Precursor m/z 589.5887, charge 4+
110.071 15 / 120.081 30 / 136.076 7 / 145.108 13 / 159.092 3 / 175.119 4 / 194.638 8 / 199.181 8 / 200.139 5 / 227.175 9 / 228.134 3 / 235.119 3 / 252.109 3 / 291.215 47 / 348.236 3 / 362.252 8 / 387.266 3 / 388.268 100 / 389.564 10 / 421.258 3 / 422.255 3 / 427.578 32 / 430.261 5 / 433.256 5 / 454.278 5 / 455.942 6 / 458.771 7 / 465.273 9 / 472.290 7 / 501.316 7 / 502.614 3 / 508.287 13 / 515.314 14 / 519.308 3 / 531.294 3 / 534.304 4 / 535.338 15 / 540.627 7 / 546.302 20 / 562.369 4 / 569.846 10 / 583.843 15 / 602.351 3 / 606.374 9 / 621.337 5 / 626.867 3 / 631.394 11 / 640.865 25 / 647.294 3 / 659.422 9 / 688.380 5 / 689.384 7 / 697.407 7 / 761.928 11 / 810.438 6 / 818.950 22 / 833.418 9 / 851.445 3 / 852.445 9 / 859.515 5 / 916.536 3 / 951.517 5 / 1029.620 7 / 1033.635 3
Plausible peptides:
  (itraq4)-VIDK(itraq4)DGIHNLENIAFPK(itraq4) [secure, 99%]
Modified residues: an iTRAQ 4-plex tag on the N-terminus, an iTRAQ 4-plex tag on K4 and an iTRAQ 4-plex tag on K17
Molecular formula: C99[13C]9H175N26[15N]3O29
Monoisotopic mass: 2354.3324 Da
Error: -2.8 ppm
Bond coverage: 13 of 16
Source protein: Proteasome subunit beta type-2 (Psmb2, Q9R1P3)
Position in protein: 182-198
Species: Mus musculus
Observed mass: 2354.326 Da
Stretches of unproven order: V1-D3, K4-D5
Explained peaks:
- 110.071: immonium H
- 120.081: immonium F
- 145.108: tag ion
- 194.638: y2(2+)
- 200.139: int(NL-CO)
- 228.134: int(NL)
- 252.109: int(HN)
- 291.215: y1
- 388.268: y2
- 389.564: b8(3+)
- 421.258: b5-H2O(2+)
- 427.578: b9(3+)
- 430.261: b5(2+)
- 454.278: b3-H2O
- 458.771: b6(2+)
- 465.273: b10(3+)
- 472.290: b3
- 501.316: int(IDK(itraq4))
- 508.287: b11(3+)
- 515.314: b7(2+)
- 535.338: y3
- 546.302: b12(3+)
- 583.843: b8(2+)
- 606.374: y4
- 640.865: b9(2+)
- 697.407: b10(2+)
- 761.928: b11(2+)
- 810.438: b12-NH3(2+)
- 818.950: b12(2+)
- 859.515: b5
- 916.536: b6
- 1029.620: b7

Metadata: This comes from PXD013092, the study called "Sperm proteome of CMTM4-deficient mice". Species of origin: Mus musculus. Conditions of this sample: material: sperm; itraq mix: Cmtm4 knockout and wild type. Digestion enzyme: trypsin. Acquisition instrument: Q Exactive.